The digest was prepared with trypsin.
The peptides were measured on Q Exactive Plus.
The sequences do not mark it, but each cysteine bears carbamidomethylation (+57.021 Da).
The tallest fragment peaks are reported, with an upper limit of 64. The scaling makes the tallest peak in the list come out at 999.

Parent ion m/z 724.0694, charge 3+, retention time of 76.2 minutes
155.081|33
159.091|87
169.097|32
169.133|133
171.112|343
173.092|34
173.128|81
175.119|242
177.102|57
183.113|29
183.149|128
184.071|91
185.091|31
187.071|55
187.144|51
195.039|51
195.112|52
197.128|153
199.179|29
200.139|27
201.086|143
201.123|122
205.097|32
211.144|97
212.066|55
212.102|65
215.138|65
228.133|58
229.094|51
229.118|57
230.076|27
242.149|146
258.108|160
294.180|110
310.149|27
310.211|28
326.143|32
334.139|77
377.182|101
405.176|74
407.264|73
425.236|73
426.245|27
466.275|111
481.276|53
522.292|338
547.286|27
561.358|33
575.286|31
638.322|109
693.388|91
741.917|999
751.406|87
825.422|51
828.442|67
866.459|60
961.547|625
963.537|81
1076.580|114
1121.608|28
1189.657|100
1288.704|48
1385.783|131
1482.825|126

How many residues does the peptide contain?
It contains 20 residues.

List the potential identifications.
AVAEGFIPPVLDPILGDYKR, 99%

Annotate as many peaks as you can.
int. PV-28 at 169.133 | b2 at 171.112 | int. AE-28 at 173.092 | y1 at 175.119 | int. GF-28 at 177.102 | int. IP-28 at 183.149 | int. EG at 187.071 | int. PP at 195.112 | int. PV at 197.128 | int. AE at 201.086 | int. LD-28 at 201.123 | int. GF at 205.097 | int. IP at 211.144 | int. LD at 229.118 | b3 at 242.149 | int. AEG at 258.108 | int. PPV at 294.180 | int. PVL at 310.211 | int. EGF at 334.139 | int. AEGF at 405.176 | int. IPPV at 407.264 | int. PVLD at 425.236 | y3 at 466.275 | y8^2+ at 481.276 | int. PPVLD at 522.292 | a6 at 547.286 | b6 at 575.286 | y5 at 638.322 | y12^2+ at 693.388 | y13^2+ at 741.917 | y6 at 751.406 | y8 at 961.547 | b10-18 at 963.537 | y9 at 1076.580 | y10 at 1189.657 | y12 at 1385.783 | y13 at 1482.825

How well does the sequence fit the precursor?
Calc. m/z 724.0684, error +1.4 ppm.

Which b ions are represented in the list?
b2, b3 and b6.

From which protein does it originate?
Exportin-1 (PTTT1_LOCUS33300, A0A8J9X6S1), residues 786 to 805.

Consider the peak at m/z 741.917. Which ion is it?
At m/z 741.917 the ion is y13^2+, which denotes the last 13 residues (PPVLDPILGDYKR), charge 2+.